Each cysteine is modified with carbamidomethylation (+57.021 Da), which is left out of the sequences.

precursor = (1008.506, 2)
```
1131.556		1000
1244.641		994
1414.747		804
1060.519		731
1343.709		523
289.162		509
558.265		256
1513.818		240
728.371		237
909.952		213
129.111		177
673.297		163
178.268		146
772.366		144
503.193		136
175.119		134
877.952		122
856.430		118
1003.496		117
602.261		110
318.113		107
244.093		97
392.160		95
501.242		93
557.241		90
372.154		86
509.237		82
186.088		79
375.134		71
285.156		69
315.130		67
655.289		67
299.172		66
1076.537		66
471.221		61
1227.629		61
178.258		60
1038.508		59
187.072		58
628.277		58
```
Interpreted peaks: y1 at 175.119, y2 at 289.162, y4 at 501.242, y5 at 558.265, y7 at 728.371, y8 at 856.430, y9 at 1003.496, y10 at 1060.519, y11 at 1131.556, y12 at 1244.641, y13 at 1343.709, y14 at 1414.747, y15 at 1513.818, b3 at 318.113, b4 at 375.134, b5 at 503.193, b6 at 602.261, b7 at 673.297, b8 at 772.366, b7-H2O at 655.289, int(GQ) at 186.088, int(GE) at 187.072, int(GEG) at 244.093, int(GQV) at 285.156, int(QVA) at 299.172, int(EGQ) at 315.130, int(GEGQ) at 372.154
Match: MGEGQVAVIAGFQGLGPDNR
Reliability: almost certain
Chemical formula: C86H138N26O28S; Theoretical neutral mass: 2014.9895 Da; Intensity explained: 85%; Backbone bonds with an ion: 15 of 19; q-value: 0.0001; Protein: Aspartokinase (lysC, Q2K3S9); Protein's organism: Rhizobium etli; Measured neutral mass: 2014.997 Da; Order not fixed by the main ion series: M1-E3, G14-L15, P17-D18

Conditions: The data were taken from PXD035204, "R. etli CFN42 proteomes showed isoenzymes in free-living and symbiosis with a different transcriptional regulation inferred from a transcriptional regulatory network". Taxon: Rhizobium etli CFN 42. Conditions of this sample: strain: CFN42; material: free-living cells; setting: free-living culture; time: 6 h growth; medium: minimal medium with ammonium chloride and succinate. Proteins were cut into peptides with trypsin. Mass spectrometer: LTQ. Fragmentation method: HCD.